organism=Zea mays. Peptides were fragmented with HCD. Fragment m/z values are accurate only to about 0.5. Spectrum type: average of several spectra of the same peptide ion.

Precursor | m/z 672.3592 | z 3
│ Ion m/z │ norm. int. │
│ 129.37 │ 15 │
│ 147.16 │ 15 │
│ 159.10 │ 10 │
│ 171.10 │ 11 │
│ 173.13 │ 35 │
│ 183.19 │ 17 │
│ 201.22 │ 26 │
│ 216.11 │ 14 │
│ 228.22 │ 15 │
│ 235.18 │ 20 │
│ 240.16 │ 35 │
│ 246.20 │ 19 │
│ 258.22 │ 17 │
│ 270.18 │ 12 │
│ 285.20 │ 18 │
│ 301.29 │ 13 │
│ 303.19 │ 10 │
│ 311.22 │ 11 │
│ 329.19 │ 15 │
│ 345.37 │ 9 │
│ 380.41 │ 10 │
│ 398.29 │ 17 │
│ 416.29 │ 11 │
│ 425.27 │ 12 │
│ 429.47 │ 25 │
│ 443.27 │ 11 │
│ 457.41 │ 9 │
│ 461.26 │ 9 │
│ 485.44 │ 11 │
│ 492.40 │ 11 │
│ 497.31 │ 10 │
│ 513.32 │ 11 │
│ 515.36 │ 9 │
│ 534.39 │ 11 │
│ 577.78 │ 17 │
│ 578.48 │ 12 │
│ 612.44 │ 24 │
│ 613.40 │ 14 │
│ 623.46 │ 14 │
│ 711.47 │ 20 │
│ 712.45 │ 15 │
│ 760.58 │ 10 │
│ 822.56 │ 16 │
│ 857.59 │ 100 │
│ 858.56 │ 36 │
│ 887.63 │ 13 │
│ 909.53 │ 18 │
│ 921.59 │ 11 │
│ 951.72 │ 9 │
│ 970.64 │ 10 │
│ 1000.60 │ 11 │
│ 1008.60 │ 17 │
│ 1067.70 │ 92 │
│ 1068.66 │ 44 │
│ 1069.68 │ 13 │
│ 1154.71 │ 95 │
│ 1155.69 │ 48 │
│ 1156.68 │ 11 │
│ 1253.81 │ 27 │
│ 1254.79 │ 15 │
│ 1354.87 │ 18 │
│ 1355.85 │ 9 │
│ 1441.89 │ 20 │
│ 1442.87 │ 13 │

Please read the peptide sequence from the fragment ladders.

Precursor m/z 672.3592, charge 3+, neutral mass 2014.056 Da.

y ions: C-terminus first, starting mass water plus a proton (19.018):
y1 147.16: +128.14 = K/Q
y2 246.20: +99.04 = V
y3 345.37: +99.17 = V
y4 492.40: +147.03 = F
y5 623.46: +131.06 = M
y6 760.58: +137.12 = H
y7 857.59: +97.01 = P
y8 970.64: +113.05 = L/I
y9 1067.70: +97.06 = P
y10 1154.71: +87.01 = S
y11 1253.81: +99.10 = V
y12 1354.87: +101.06 = T
y13 1441.89: +87.02 = S
From the last y ion to the whole peptide (MH+): 573.17 = a stretch of undetermined residues

Series: b; read from: N-terminus; start: a proton (1.007):
b2 201.22: +200.21 = tentatively A + E, or C + P, or L/I + S, or T + V, order unknown
b3 258.22: +57.00 = G
b4 329.19: +70.97 = A
b5 416.29: +87.10 = S

The complement of y 1441.89 lies 157.89 from b 416.29: tentatively A + S, or G + T, order unknown

So far the sequence reads [200.21]GAS[157.89]STVSPLPHMFVV(K/Q), with masses in place of the unread parts. Read L as L or I.

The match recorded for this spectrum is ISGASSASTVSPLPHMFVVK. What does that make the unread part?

200.21 = IS (calculated 200.116)
157.89 = SA (calculated 158.069)
Peptide mass: 2014.056 Da (calculated).

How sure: 0.99
Peak labels:
y7 857.59
y10 1154.71
y9 1067.70
y10 isotope 1155.69
y9 isotope 1068.66
y7 isotope 858.56
b3-18 240.16
a2 173.13
y11 1253.81
b2 201.22
y7^2+ 429.47
y13 1441.89
y2 246.20
y12 1354.87
b3 258.22
b2-18 183.19
y10^2+ 577.78
b5-18 398.29
b4 329.19
y1 147.16
y2-18 228.22
y11 isotope 1254.79
y5 623.46
a4 301.29
y13 isotope 1442.87
y4 492.40
b4-18 311.22
b5 416.29
y9^2+ or y15^3+ 534.39
y8 970.64
y6 760.58
y19^2+ 951.72
y3 345.37
y12 isotope 1355.85